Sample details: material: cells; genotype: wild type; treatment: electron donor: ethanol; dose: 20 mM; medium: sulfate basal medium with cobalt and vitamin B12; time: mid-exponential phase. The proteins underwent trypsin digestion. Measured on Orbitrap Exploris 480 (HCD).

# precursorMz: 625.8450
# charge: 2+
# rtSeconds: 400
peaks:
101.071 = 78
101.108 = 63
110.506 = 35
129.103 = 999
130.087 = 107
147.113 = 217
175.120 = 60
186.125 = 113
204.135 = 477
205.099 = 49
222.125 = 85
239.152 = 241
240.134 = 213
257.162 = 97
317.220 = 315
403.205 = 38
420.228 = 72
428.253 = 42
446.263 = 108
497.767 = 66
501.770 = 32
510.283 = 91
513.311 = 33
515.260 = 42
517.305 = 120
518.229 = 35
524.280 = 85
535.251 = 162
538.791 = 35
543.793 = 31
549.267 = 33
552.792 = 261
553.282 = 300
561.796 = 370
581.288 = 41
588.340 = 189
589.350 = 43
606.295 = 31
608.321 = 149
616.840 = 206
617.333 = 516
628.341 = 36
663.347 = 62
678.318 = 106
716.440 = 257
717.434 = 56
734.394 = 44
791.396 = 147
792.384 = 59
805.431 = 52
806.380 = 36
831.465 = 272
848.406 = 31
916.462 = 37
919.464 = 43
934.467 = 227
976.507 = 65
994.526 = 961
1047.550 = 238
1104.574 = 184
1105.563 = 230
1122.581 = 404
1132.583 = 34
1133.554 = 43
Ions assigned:
* 101.071 = imm. Q
* 101.108 = a1
* 129.103 = y1-H2O
* 130.087 = y1-NH3
* 147.113 = y1
* 186.125 = y2-H2O
* 204.135 = y2
* 239.152 = b2-H2O
* 240.134 = b2-NH3
* 257.162 = b2
* 317.220 = y3
* 403.205 = b3-NH3
* 420.228 = b3
* 428.253 = y4-H2O
* 446.263 = y4
* 497.767 = y9^2
* 517.305 = y5
* 518.229 = b4-NH3
* 524.280 = b9^2
* 535.251 = b4
* 543.793 = b10-H2O^2
* 552.792 = b10^2
* 553.282 = y10-NH3^2
* 561.796 = y10^2
* 588.340 = y6
* 616.840 = precursor-H2O^2
* 617.333 = precursor-NH3^2
* 663.347 = b5
* 716.440 = y7
* 734.394 = b6
* 805.431 = b7
* 831.465 = y8
* 916.462 = b8-H2O
* 934.467 = b8
* 976.507 = y9-H2O
* 994.526 = y9
* 1047.550 = b9
* 1104.574 = b10
* 1105.563 = y10-NH3
* 1122.581 = y10
Best hit: KQYDKAAELGK
Posterior probability: 99%
Alternatives: none
Formula: C55H91N15O18
Calculated mass: 1249.6667 Da
Precursor mass error: +7.0 ppm
Matched intensity: 86%
Cleavages seen: 10 of 10
Order not shown by the fragments: none